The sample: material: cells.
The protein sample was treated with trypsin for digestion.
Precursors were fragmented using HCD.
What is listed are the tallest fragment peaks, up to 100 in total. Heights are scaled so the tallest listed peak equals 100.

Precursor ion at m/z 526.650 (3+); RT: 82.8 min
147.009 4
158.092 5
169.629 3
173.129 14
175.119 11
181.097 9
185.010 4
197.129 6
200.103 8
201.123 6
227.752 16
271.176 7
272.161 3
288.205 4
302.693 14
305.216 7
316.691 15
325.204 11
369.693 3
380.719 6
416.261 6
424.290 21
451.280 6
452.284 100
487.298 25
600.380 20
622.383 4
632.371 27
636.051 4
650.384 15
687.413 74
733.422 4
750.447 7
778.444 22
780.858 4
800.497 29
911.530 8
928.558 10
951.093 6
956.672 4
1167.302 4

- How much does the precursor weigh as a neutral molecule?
  That works out to 1576.928 Da: (m/z − 1.00728) × 3.

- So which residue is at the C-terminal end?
  Arginine (R).

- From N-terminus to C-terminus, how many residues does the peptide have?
  Residues: 11.

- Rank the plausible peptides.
  (+304.21)-FPTQISLAQLR
Confidence: confident

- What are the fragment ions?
  b1 (452.284), y6 (687.413), y7 (800.497), b3-H2O (632.371), y4 (487.298), b4 (778.444), a1 (424.290), y5 (600.380), b3 (650.384), internal IS-CO (173.129), y1 (175.119), y8 (928.558), internal AQ (200.103), y8-NH3 (911.530), intact tag (305.216), a4 (750.447), y2-NH3 (271.176), internal IS (201.123), y3 (416.261), y1-NH3 (158.092), a3 (622.383), y2 (288.205), internal SLA (272.161)

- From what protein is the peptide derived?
  Transcription intermediary factor 1-alpha (TRIM24, O15164), residues 459 to 469.

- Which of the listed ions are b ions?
  b1, b3 and b4.

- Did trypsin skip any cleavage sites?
  No site was missed.

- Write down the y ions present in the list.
  y1, y2, y3, y4, y5, y6, y7 and y8.